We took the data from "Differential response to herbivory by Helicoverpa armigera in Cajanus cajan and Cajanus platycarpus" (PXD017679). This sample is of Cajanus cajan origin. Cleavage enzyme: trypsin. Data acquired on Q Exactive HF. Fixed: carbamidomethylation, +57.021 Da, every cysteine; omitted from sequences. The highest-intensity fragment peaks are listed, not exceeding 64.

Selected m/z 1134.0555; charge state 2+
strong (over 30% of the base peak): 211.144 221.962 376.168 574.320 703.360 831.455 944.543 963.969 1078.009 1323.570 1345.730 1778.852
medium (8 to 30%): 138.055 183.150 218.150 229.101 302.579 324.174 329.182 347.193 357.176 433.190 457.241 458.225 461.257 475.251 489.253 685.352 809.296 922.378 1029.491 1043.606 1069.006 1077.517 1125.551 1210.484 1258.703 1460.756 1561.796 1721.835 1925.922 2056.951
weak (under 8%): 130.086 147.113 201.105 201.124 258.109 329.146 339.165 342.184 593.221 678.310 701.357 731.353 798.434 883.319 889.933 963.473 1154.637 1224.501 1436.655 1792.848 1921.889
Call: LPMFGCTDSSQVLKEVQEAK (99%)
Modified residues: only the fixed ones | Calculated monoisotopic mass: 2266.0974 Da | Error: -0.4 ppm | Explained intensity: 76% | Bonds covered: 18 of 19 | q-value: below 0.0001 | Protein match: Ribulose bisphosphate carboxylase small subunit, chloroplastic (RBCS, A0A151T097) | Protein positions: 127-146 | Organism: Cajanus cajan | Precursor neutral mass: 2266.096 Da | Order not shown by the fragments: S10-Q11
Fragment ions: 130.086 -> y1-17, 147.113 -> y1, 183.150 -> a2, 201.105 -> internal PM-28, 201.124 -> y2-17, 211.144 -> b2, 218.150 -> y2, 229.101 -> internal PM, 258.109 -> internal QE, 324.174 -> b3-18, 329.146 -> internal QEA, 329.182 -> y3-18, 339.165 -> internal EVQ-18, 342.184 -> b3, 347.193 -> y3, 357.176 -> internal EVQ, 376.168 -> internal PMF, 433.190 -> internal PMFG, 457.241 -> y4-18, 458.225 -> y4-17, 461.257 -> a4, 475.251 -> y4, 489.253 -> b4, 574.320 -> y5, 593.221 -> internal PMFGC, 685.352 -> y6-18, 703.360 -> y6, 831.455 -> y7, 889.933 -> y16(2+), 922.378 -> b8, 944.543 -> y8, 963.473 -> y17(2+), 1043.606 -> y9, 1069.006 -> y19-17(2+), 1077.517 -> y19(2+), 1125.551 -> precursor-17(2+), 1154.637 -> y10-17, 1224.501 -> b11, 1258.703 -> y11, 1323.570 -> b12, 1345.730 -> y12, 1436.655 -> b13, 1460.756 -> y13, 1561.796 -> y14, 1721.835 -> y15, 1778.852 -> y16, 1792.848 -> b16, 1925.922 -> y17, 2056.951 -> y18